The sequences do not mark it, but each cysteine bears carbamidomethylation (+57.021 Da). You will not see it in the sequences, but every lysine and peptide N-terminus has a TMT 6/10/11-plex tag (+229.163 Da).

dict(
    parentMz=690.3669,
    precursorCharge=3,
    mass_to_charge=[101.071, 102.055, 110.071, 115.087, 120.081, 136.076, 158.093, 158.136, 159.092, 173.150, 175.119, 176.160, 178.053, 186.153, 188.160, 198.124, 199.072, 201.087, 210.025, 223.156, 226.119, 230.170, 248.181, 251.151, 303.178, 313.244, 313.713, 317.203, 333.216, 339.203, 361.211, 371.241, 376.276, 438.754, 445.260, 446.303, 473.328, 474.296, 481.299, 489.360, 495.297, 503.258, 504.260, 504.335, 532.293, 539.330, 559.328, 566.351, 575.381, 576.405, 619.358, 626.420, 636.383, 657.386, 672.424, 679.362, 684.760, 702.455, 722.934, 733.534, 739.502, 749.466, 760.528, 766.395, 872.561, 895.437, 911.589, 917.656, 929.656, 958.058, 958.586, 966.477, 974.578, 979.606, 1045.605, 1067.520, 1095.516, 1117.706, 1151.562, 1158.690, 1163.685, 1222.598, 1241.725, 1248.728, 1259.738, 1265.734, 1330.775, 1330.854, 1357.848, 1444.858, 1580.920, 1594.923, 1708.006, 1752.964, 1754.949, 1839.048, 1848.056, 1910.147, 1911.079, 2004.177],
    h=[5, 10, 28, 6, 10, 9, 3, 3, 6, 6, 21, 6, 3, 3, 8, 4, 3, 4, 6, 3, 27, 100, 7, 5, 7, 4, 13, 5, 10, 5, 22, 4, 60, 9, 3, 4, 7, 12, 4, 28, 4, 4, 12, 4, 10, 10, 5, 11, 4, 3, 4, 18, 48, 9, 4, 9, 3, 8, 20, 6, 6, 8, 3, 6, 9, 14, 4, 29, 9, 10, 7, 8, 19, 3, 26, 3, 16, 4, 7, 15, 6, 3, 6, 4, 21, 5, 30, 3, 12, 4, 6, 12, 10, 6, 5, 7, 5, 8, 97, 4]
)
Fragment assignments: 175.119 y1; 371.241 y3; 539.330 y5; 636.383 y6; 749.466 y7; 974.578 y9; 317.203 b1; 445.260 b2; 532.293 b3; 679.362 b4; 766.395 b5; 895.437 b6; 966.477 b7; 1095.516 b8; 158.093 y1-NH3; 619.358 y6-NH3; 1067.520 a8; 101.071 imm(Q); 102.055 imm(E); 120.081 imm(F); 230.170 intact tag
Possible sequences:
1) SQSFSEAEPQLPPAPVR - 99%
Modified residues: only the fixed ones | Calculated mass: 2068.0792 Da | Bonds covered: 13 of 16 | From protein: Tensin-1 (TNS1, Q9HBL0) | Residues: 744-760 | Measured neutral mass: 2068.079 Da | Order not fixed by the main ion series: P9-Q10, P13-A14, P15-V16

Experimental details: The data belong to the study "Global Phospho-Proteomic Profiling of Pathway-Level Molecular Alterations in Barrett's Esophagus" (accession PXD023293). Species: Homo sapiens. Recorded for this sample: material: esophageal biopsy; multiplexed: Barrett's esophagus, paired adjacent normal and non-Barrett's control biopsies. The protease here was trypsin. Acquisition was done on Q Exactive HF-X. Fragment m/z values are singly charged equivalents where a charge could be assigned, and as recorded otherwise.